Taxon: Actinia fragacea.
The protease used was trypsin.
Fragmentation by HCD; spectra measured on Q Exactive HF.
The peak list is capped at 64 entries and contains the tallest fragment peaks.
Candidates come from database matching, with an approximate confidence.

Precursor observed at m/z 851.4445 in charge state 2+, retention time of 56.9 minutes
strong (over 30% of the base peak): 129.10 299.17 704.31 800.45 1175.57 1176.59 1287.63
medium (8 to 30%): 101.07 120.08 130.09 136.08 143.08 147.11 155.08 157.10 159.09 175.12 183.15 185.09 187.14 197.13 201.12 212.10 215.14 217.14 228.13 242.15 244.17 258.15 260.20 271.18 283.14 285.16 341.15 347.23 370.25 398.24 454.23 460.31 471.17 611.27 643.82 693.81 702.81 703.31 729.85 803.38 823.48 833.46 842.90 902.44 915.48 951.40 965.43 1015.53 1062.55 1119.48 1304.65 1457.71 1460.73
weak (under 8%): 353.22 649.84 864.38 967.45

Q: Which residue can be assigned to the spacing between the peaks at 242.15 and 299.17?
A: The peaks are 57.02 apart, matching glycine (G) with residue mass 57.02.

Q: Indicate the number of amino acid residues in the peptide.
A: Residues: 16.

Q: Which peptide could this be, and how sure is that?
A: AAVGVQNFDPNEISLK, 0.99

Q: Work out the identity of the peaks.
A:
* 800.45 = y_7
* 299.17 = b_4
* 1176.59 = y_10
* 129.10 = y_1-H2O
* 1287.63 = y_11-NH3
* 915.48 = y_8
* 1304.65 = y_11
* 347.23 = y_3
* 1062.55 = y_9
* 902.44 = b_9
* 370.25 = a_5
* 147.11 = y_1
* 212.10 = internal PN
* 228.13 = internal VQ
* 398.24 = b_5
* 101.07 = immonium Q
* 120.08 = immonium F
* 242.15 = b_3
* 460.31 = y_4
* 1460.73 = y_13
* 157.10 = internal VG
* 201.12 = internal IS
* 143.08 = b_2
* 285.16 = internal GVQ
* 341.15 = internal PNE
* 454.23 = internal PNEI
* 130.09 = y_1-NH3
* 643.82 = y_11-H2O 2+
* 271.18 = a_4
* 260.20 = y_2